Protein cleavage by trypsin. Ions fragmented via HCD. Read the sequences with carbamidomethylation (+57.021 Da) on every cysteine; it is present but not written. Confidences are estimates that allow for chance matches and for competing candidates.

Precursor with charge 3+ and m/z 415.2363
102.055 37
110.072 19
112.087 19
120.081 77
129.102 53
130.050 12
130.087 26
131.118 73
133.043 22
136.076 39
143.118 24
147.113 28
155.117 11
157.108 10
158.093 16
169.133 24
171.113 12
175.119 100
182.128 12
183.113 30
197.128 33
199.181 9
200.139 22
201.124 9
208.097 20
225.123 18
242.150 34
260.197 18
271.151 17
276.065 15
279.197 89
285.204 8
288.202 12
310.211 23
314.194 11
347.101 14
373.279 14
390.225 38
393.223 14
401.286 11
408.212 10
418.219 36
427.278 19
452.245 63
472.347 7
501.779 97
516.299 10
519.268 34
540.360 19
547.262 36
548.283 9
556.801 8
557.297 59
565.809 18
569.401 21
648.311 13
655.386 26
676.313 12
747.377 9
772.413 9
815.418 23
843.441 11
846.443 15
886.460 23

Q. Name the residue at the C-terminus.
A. Arginine [R].

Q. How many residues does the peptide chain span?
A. Residues: 10.

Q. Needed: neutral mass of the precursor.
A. 1242.687 Da, i.e. (m/z − 1.00728) × 3.

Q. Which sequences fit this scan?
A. LQVACDLLRR
Assignment confidence: 99%

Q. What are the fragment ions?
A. 175.12: y1, 501.78: y8++, 279.20: y4++, 452.25: y7++, 557.30: y9-NH3++, 242.15: b2, 655.39: y5-NH3, 815.42: y6-NH3, 886.46: y7-NH3, 133.04: C(cam) immonium, 540.36: y4-NH3, 112.09: R-NH3 immonium, 427.28: y3-NH3, 565.81: y9++, 225.12: b2-NH3, 158.09: y1-NH3, 347.10: internal ACD, 314.19: y2-NH3, 408.21: y6-NH3++, 157.11: y1-H2O, 556.80: y9-H2O++

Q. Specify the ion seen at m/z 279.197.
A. The peak at m/z 279.197 is y4++: the last 4 residues (LLRR), charge 2+.

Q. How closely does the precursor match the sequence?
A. The theoretical m/z is 415.2362, which gives an error of +0.3 ppm.